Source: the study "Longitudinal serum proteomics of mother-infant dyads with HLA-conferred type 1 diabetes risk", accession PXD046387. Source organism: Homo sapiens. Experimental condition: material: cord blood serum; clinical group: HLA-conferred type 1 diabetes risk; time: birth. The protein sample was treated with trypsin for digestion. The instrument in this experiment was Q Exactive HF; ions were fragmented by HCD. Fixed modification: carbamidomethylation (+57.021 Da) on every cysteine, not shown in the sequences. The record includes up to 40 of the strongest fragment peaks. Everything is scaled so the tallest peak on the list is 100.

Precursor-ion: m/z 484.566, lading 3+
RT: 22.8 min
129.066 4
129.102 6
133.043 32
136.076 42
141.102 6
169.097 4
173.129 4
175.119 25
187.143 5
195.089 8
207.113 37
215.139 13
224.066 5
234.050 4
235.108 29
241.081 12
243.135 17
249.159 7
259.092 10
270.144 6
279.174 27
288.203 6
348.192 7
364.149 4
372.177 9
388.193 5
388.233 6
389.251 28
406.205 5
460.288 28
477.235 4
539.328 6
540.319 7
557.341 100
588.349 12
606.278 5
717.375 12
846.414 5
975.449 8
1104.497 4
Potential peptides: {"AYLEEECPATLR": "99%"}
Modifications: only the fixed ones
Formula: C62H98N16O22S
Matched intensity: 88%
Bond coverage: 10 of 11
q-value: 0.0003
Protein: Zinc-alpha-2-glycoprotein (AZGP1, P25311)
Organism: Homo sapiens
Measured neutral mass: 1450.676 Da
Order taken from the database: A1-Y2
Peaks accounted for: 133.043 -> imm. C(cam), 136.076 -> imm. Y, 141.102 -> int PA-CO, 169.097 -> int PA, 175.119 -> y1, 187.143 -> int TL-CO, 207.113 -> a2, 215.139 -> int TL, 235.108 -> b2, 241.081 -> int EE-H2O, 243.135 -> int LE, 259.092 -> int EE, 270.144 -> int PAT, 279.174 -> y5^2, 288.203 -> y2, 348.192 -> b3, 372.177 -> int LEE, 389.251 -> y3, 460.288 -> y4, 477.235 -> b4, 539.328 -> y5-H2O, 540.319 -> y5-NH3, 557.341 -> y5, 606.278 -> b5, 717.375 -> y6, 846.414 -> y7, 975.449 -> y8, 1104.497 -> y9